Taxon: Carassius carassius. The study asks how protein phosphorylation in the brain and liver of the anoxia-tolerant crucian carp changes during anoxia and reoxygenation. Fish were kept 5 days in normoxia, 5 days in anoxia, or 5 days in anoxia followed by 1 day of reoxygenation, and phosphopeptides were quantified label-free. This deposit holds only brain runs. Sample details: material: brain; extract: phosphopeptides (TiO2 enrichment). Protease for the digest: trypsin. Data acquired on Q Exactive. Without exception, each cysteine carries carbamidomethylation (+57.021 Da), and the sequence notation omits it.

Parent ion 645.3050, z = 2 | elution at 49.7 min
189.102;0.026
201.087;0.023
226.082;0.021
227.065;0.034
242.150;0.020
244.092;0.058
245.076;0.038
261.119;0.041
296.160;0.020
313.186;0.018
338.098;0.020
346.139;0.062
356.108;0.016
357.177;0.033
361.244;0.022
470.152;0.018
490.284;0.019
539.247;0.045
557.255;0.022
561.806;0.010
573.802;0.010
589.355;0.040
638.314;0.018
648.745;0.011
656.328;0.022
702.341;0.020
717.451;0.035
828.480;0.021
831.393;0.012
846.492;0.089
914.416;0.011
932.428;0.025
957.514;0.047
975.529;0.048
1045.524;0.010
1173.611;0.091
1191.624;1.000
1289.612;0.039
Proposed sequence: S[Phospho]FEEKVETLK [toss-up, 60%]; else S[Phospho]FEEKVETIK [toss-up, 40%]
These differ only by I and L, which have the same mass.
Neutral mass: 1288.595 Da
Annotation for the leading candidate: 346.139 b3-H3PO4 | 361.244 y3 | 490.284 y4 | 561.806 y9^2 | 589.355 y5 | 702.341 b6-H3PO4 | 717.451 y6 | 828.480 y7-H2O | 831.393 b7-H3PO4 | 846.492 y7 | 932.428 b8-H3PO4 | 957.514 y8-H2O | 975.529 y8 | 1045.524 b9-H3PO4